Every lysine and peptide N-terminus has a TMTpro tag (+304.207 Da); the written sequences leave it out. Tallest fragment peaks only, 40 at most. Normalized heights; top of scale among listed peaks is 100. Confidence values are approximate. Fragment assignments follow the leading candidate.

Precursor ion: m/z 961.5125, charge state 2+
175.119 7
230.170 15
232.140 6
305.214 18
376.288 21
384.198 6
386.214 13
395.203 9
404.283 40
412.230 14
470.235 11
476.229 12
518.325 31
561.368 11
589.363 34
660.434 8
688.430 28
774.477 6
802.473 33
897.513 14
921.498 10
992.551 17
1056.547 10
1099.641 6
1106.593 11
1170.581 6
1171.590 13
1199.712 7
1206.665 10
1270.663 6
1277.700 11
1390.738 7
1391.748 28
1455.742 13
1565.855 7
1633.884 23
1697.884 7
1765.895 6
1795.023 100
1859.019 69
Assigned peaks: {"y1 +R": 175.119, "y2 +G": 232.140, "y4 +PM[Oxidation]": 476.229, "b1 +V": 404.283, "b2 +N": 518.325, "b3 +A": 589.363, "b4 +V": 688.430, "b5 +N": 802.473, "b8 +PTV": 1099.641, "y4-CH4SO": 412.230, "y10-CH4SO": 1056.547, "a1": 376.288, "a3": 561.368, "a4": 660.434, "a5": 774.477, "tag ion": 305.214}
Proposed peptide: VNAVNPTVVM[Oxidation]TPM[Oxidation]GR, 99%
PTMs: oxidation on M10 and oxidation on M13; Calculated monoisotopic mass: 1921.0086 Da; Error: +1.0 ppm; Share of listed intensity explained: 41%; Backbone bonds with an ion: 9 of 14; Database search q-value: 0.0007; Protein: L-xylulose reductase (Dcxr, Q91X52); Protein positions: 174-188; Precursor neutral mass: 1921.010 Da

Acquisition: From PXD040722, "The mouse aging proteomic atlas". Sample origin: Mus musculus. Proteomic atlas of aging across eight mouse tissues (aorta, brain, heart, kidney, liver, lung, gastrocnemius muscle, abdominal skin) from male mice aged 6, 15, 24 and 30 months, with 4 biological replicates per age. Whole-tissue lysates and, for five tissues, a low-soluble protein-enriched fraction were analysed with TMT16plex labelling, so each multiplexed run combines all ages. The protease used was trypsin. Instrument = Orbitrap Fusion Lumos.